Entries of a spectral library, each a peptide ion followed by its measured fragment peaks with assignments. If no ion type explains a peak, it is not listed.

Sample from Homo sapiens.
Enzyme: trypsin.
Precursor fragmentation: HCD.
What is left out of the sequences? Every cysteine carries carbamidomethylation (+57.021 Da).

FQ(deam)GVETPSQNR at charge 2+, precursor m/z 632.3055
831.398 100 <y7>
987.488 93 <y9>
601.308 80 <y5>
129.103 57 <internal-GV-CO>
702.356 56 <y6>
120.081 51 <imm F>
249.124 50 <a2>
277.119 49 <b2>
334.141 44 <b3>
405.215 18 <a4>
175.120 15 <y1>
813.388 13 <y7-H2O>
930.468 12 <y8>
157.098 7 <internal-GV>
584.281 6 <y5-NH3>
485.240 4 <y9-H2O(2+)>
289.163 4 <y2>
433.214 4 <b4>
229.120 3 <internal-VE>
Confidence: 99%

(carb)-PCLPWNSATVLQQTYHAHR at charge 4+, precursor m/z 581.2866
159.094 100 <imm W>
912.454 93 <y7>
383.220 87 <y3>
784.395 80 <y6>
173.131 79 <internal-TV-CO>
175.121 78 <y1>
520.281 71 <y4>
1040.511 70 <y8>
414.175 58 <b3>
136.078 58 <imm Y>
201.126 52 <internal-TV>
312.182 50 <y2>
683.348 50 <y5>
110.073 47 <imm H>
398.189 45 <internal-PWN>
242.154 45 <internal-LQ>
577.306 39 <y9(2+)>
1153.582 36 <y9>
697.314 33 <b5>
284.143 33 <internal-PW>
511.230 30 <b4>
512.249 28 <y8-NH3(2+)>
256.148 27 <internal-PW-CO>
184.074 26 <internal-NS-H2O>
677.358 24 <y11(2+)>
626.841 22 <y10(2+)>
202.085 12 <internal-NS>
811.355 12 <b6>
880.376 9 <b7-H2O>
895.434 9 <y7-NH3>
Confidence: 90%